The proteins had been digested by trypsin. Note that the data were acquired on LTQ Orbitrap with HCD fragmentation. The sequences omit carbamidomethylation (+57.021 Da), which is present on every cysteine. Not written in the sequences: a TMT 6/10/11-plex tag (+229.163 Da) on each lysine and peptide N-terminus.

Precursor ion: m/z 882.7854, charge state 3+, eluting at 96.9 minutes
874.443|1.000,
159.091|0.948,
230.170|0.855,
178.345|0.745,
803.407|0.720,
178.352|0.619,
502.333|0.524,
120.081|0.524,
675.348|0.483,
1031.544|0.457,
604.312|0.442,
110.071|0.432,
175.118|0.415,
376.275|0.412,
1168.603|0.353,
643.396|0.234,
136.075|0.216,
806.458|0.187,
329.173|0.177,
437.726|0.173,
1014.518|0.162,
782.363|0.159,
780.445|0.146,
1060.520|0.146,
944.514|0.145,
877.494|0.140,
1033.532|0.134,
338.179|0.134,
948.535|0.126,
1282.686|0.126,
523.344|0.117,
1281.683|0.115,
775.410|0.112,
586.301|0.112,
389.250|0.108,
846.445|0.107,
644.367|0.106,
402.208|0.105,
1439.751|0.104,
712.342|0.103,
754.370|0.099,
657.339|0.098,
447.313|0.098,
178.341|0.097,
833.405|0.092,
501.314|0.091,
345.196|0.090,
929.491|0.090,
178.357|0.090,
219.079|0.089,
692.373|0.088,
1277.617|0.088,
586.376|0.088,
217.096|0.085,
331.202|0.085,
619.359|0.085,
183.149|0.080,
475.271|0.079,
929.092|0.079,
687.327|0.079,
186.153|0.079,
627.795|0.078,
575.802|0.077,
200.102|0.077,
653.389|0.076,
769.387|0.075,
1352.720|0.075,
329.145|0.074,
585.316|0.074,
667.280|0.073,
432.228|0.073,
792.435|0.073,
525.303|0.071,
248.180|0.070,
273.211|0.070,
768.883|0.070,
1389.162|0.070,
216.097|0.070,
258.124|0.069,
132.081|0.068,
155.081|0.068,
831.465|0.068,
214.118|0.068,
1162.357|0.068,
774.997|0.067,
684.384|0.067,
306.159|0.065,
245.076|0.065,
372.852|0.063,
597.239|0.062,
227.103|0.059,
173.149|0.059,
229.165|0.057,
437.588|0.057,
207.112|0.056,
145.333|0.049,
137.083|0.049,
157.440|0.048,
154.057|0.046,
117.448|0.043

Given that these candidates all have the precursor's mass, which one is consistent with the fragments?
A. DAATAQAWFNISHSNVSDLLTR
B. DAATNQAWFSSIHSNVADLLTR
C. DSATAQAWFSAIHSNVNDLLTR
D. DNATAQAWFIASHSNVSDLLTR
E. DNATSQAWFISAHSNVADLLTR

C; DSATAQAWFSAIHSNVNDLLTR. Per candidate, the matched b and y ions number 4 for A, 4 for B, 16 for C, 4 for D and 4 for E.

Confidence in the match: confident, 99%
Annotated peaks:
874.44,b7
159.09,W immonium
230.17,intact tag
803.41,b6
502.33,y4
120.08,F immonium
675.35,b5
1031.54,y9
604.31,b4
110.07,H immonium
175.12,y1
1168.60,y10
1014.52,y9-NH3
1060.52,b8
944.51,y8
338.18,int. IHS
1282.69,y11 M+1
1281.68,y11
775.41,a6
586.30,b4-H2O
389.25,y3
846.45,a7
1439.75,y13
657.34,b5-H2O
345.20,b1
475.27,a3
575.80,y10-H2O^2
200.10,int. AQ
1352.72,y12
329.15,int. VND
432.23,b2
258.12,int. AW
214.12,int. NV
Probable co-eluting peptide: SLGVGYAAVDNPIFYKPNTAM(ox)LLGDAK, charge 4, m/z 882.98; its peaks: y1 376.28, y2 447.31, b4 586.38, y4 619.36, b5 643.40, b6 806.46, b7 877.49, b8 948.54